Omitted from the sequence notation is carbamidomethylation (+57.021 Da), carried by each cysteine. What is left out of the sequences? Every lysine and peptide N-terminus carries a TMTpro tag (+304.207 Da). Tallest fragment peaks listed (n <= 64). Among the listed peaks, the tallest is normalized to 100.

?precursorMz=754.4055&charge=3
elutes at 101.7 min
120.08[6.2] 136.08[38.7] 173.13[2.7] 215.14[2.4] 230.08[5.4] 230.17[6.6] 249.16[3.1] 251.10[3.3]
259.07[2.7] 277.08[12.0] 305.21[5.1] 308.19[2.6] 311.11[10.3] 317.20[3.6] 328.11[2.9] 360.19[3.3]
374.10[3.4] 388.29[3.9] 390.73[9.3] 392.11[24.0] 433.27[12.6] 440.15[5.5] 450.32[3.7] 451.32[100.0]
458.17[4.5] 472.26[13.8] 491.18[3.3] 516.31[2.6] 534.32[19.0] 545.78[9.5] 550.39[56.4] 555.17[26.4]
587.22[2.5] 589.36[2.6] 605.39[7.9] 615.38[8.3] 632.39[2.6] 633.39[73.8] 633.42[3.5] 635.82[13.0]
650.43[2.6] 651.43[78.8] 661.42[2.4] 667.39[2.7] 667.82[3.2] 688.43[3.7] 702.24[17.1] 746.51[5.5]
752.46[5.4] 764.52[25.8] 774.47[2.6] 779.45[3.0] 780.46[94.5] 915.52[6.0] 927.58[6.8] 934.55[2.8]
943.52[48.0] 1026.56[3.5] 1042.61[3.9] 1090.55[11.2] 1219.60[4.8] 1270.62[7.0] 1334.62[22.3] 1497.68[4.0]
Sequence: QTVFYM[+15.9949]EDYLTVK
Probability correct: 0.99
Monoisotopic mass: 2260.1947 Da | Intensity explained: 85% | Cleavages seen: 12 of 12 | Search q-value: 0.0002 | Taxon: Homo sapiens | Residues the ladder does not order: none
Labelled peaks: 120.08 [F immonium] | 136.08 [Y immonium] | 215.14 [int(LT)] | 259.07 [int(M[+15.9949]E-H2O)] | 277.08 [int(M[+15.9949]E)] | 305.21 [whole tag] | 311.11 [int(YM[+15.9949])] | 374.10 [int(M[+15.9949]ED-H2O)] | 392.11 [int(M[+15.9949]ED)] | 433.27 [b1+] | 440.15 [int(YM[+15.9949]E)] | 451.32 [y1+] | 458.17 [int(FYM[+15.9949])] | 516.31 [b2-H2O+] | 534.32 [b2+] | 550.39 [y2+] | 555.17 [int(YM[+15.9949]ED)] | 587.22 [int(FYM[+15.9949]E)] | 605.39 [a3+] | 615.38 [b3-H2O+] | 633.39 [b3+] | 633.42 [y3-H2O+] | 651.43 [y3+] | 746.51 [y4-H2O+] | 752.46 [a4+] | 764.52 [y4+] | 780.46 [b4+] | 915.52 [a5+] | 927.58 [y5+] | 943.52 [b5+] | 1026.56 [b6-CH4SO+] | 1042.61 [y6+] | 1090.55 [b6+] | 1219.60 [b7+] | 1270.62 [b8-CH4SO+] | 1334.62 [b8+] | 1497.68 [b9+]

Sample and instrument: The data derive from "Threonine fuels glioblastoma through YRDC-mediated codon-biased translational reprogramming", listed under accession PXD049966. The sample material stems from Homo sapiens. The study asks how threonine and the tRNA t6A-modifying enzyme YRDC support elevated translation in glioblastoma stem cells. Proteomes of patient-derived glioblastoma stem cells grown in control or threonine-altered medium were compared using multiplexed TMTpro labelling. Experimental condition: strain: GSC456; material: glioblastoma stem cells; health: glioblastoma; fraction: 04. Cleaved with trypsin. For these measurements the instrument was Orbitrap Fusion Lumos and fragmentation was done by HCD.